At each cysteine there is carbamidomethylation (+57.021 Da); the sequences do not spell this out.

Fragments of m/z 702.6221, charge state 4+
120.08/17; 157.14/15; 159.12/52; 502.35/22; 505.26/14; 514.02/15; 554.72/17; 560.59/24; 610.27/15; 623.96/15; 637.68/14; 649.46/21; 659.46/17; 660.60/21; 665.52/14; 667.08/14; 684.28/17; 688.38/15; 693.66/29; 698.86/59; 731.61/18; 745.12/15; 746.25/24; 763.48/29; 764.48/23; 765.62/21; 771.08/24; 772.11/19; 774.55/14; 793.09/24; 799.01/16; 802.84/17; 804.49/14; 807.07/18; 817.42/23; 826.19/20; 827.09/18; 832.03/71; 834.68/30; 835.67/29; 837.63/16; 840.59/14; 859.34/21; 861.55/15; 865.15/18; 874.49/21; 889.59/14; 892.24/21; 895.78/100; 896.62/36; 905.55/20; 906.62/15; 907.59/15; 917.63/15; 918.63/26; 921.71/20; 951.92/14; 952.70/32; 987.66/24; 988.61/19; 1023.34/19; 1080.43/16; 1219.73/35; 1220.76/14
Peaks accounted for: y4 at 502.35, y5 at 649.46, y6 at 763.48, y8 at 905.55, y13++ at 771.08, b2 at 159.12, b9++ at 514.02, b15++ at 895.78, b16++ at 951.92, b17++ at 987.66, b18++ at 1023.34, b19++ at 1080.43, y1-H2O at 157.14, y7 or y14++ at 834.68, imm F at 120.08
Leading candidate: ASNDRLQIQLQHEQQLAANFAQKR [firm, 99%]
Elemental formula: C119H195N41O38; Calculated mass: 2806.4587 Da; Precursor mass error: +0.2 ppm; Matched intensity: 29%; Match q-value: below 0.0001; Protein match: Uncharacterized protein (TGME49_258090, S8GBZ2); Order taken from the database: A1-S2, N3-Q9, L10-Q11, H12-Q15, A21-R24

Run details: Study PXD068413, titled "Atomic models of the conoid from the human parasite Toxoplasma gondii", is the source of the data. The biological material was derived from Toxoplasma gondii. The protease used was trypsin. The data come from Orbitrap Eclipse. Expect fragment mass errors of up to 0.5 m/z.